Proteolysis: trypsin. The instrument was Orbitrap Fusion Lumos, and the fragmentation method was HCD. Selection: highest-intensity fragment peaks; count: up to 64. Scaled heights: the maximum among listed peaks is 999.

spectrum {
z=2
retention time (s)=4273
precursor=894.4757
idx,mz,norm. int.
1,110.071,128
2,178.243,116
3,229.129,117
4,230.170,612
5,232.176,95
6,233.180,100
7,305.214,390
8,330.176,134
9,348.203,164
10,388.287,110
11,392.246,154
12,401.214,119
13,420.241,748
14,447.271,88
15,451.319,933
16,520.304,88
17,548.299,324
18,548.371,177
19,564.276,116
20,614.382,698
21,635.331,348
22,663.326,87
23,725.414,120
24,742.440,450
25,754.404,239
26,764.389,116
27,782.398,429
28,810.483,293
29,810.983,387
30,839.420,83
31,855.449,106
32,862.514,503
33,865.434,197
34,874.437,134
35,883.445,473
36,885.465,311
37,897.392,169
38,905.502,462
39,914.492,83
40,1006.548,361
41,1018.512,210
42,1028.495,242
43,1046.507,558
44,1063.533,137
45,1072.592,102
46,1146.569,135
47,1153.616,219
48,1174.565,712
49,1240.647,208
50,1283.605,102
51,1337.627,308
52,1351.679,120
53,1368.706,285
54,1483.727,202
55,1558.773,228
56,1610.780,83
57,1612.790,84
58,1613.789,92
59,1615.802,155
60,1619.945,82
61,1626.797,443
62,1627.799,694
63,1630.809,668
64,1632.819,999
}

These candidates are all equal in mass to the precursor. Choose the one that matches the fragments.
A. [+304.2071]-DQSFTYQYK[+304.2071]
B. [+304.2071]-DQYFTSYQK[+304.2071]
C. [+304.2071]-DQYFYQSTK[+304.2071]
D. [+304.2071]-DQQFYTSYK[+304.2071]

Candidate A, [+304.2071]-DQSFTYQYK[+304.2071]. Matched b and y ions stand at 16 for A, 8 for B, 6 for C and 8 for D.

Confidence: near certain
Peak labels: 305.214 = cleaved tag; 392.246 = a1; 420.241 = b1; 451.319 = y1; 520.304 = a2; 548.299 = b2; 614.382 = y2; 635.331 = b3; 725.414 = y3-NH3; 742.440 = y3; 754.404 = a4; 764.389 = b4-H2O; 782.398 = b4; 855.449 = a5; 865.434 = b5-H2O; 883.445 = b5; 885.465 = precursor-H2O++; 905.502 = y4; 1006.548 = y5; 1018.512 = a6; 1028.495 = b6-H2O; 1046.507 = b6; 1146.569 = a7; 1153.616 = y6; 1174.565 = b7; 1240.647 = y7; 1337.627 = b8; 1351.679 = y8-NH3; 1368.706 = y8